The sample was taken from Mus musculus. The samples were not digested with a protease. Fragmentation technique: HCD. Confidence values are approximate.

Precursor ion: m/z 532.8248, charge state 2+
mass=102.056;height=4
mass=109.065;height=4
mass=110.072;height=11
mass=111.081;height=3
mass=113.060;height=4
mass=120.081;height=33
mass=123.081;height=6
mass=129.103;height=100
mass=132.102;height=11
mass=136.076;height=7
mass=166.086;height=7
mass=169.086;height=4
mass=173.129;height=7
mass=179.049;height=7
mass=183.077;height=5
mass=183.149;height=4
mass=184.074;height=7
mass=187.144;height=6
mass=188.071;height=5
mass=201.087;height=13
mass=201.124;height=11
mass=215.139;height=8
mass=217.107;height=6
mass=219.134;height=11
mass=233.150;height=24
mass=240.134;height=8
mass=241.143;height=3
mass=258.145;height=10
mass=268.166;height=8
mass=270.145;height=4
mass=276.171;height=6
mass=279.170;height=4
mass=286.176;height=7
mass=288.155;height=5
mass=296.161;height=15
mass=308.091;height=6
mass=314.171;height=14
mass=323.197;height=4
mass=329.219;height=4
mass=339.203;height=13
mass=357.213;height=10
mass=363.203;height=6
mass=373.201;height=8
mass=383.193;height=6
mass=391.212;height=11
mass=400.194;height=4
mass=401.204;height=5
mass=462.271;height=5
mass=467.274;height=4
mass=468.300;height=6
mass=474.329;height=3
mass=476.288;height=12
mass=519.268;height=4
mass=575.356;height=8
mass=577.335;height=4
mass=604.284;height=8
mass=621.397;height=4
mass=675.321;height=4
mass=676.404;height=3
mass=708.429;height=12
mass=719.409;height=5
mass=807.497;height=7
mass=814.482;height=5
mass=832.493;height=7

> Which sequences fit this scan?
  (+42.01)-SKVSFKITL	99%

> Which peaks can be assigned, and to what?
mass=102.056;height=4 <a1>
mass=109.065;height=4 <?>
mass=110.072;height=11 <?>
mass=111.081;height=3 <?>
mass=113.060;height=4 <?>
mass=120.081;height=33 <imm. F>
mass=123.081;height=6 <?>
mass=129.103;height=100 <?>
mass=132.102;height=11 <y1>
mass=136.076;height=7 <?>
mass=166.086;height=7 <?>
mass=169.086;height=4 <?>
mass=173.129;height=7 <?>
mass=179.049;height=7 <?>
mass=183.077;height=5 <?>
mass=183.149;height=4 <?>
mass=184.074;height=7 <?>
mass=187.144;height=6 <?>
mass=188.071;height=5 <?>
mass=201.087;height=13 <?>
mass=201.124;height=11 <?>
mass=215.139;height=8 <y2-H2O>
mass=217.107;height=6 <?>
mass=219.134;height=11 <?>
mass=233.150;height=24 <y2>
mass=240.134;height=8 <b2-H2O>
mass=241.143;height=3 <?>
mass=258.145;height=10 <b2>
mass=268.166;height=8 <?>
mass=270.145;height=4 <?>
mass=276.171;height=6 <?>
mass=279.170;height=4 <?>
mass=286.176;height=7 <?>
mass=288.155;height=5 <?>
mass=296.161;height=15 <b5^2>
mass=308.091;height=6 <?>
mass=314.171;height=14 <?>
mass=323.197;height=4 <?>
mass=329.219;height=4 <a3>
mass=339.203;height=13 <b3-H2O>
mass=357.213;height=10 <b3>
mass=363.203;height=6 <internal SFK>
mass=373.201;height=8 <?>
mass=383.193;height=6 <?>
mass=391.212;height=11 <?>
mass=400.194;height=4 <?>
mass=401.204;height=5 <?>
mass=462.271;height=5 <internal KVSF>
mass=467.274;height=4 <b8^2>
mass=468.300;height=6 <y8^2>
mass=474.329;height=3 <y4>
mass=476.288;height=12 <internal SFKI>
mass=519.268;height=4 <?>
mass=575.356;height=8 <?>
mass=577.335;height=4 <?>
mass=604.284;height=8 <?>
mass=621.397;height=4 <y5>
mass=675.321;height=4 <?>
mass=676.404;height=3 <?>
mass=708.429;height=12 <y6>
mass=719.409;height=5 <b6>
mass=807.497;height=7 <y7>
mass=814.482;height=5 <b7-H2O>
mass=832.493;height=7 <b7>

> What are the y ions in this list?
y1, y2, y4, y5, y6, y7 and y8.

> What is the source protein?
Ubiquitin-fold modifier 1 (Ufm1, P61961), residues 2 to 10.